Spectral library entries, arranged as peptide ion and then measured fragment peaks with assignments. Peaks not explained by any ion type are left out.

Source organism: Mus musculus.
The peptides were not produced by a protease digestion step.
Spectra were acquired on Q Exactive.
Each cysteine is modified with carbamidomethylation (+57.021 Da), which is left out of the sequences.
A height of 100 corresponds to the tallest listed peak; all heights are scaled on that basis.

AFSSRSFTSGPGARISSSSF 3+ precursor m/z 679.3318
<peaks>
#1 120.081 (86%) <immonium F>
#2 147.076 (3%) <int SS-CO>
#3 166.086 (59%) <y1>
#4 175.071 (3%) <int SS>
#5 191.118 (19%) <a2>
#6 201.123 (3%) <int IS>
#7 219.113 (7%) <b2>
#8 235.107 (6%) <y2-H2O>
#9 253.118 (22%) <y2>
#10 783.382 (10%) <b7>
#11 813.411 (5%) <y16-H2O++>
#12 840.416 (6%) <b17-NH3++>
#13 900.438 (8%) <y18-H2O++>
#14 911.455 (8%) <y9>
#15 971.457 (5%) <b9>
#16 1008.508 (29%) <y10>
#17 1028.478 (18%) <b10>
#18 1065.527 (6%) <y11>
#19 1152.560 (3%) <y12>
#20 1409.690 (17%) <b14>
#21 1522.774 (6%) <b15>
#22 1668.837 (14%) <a17>
#23 1696.829 (19%) <b17>
#24 1755.873 (46%) <a18>
#25 1765.853 (41%) <b18-H2O>
#26 1783.864 (65%) <b18>
#27 1817.878 (62%) <y18>
#28 1842.903 (70%) <a19>
#29 1852.891 (40%) <b19-H2O>
#30 1870.899 (100%) <b19>
</peaks>
Reliability: confident, 99%

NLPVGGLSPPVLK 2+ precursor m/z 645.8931
<peaks>
#1 129.102 (100%) <y1-H2O>
#2 200.139 (36%) <a2>
#3 228.134 (11%) <b2>
#4 254.148 (5%) <int PVG>
#5 311.172 (3%) <int PVGG>
#6 325.187 (7%) <b3>
#7 553.371 (16%) <y5>
#8 640.403 (4%) <y6>
#9 810.503 (4%) <y8>
#10 867.531 (45%) <y9>
#11 966.604 (8%) <y10>
#12 1063.652 (84%) <y11>
</peaks>
Reliability: confident, 99%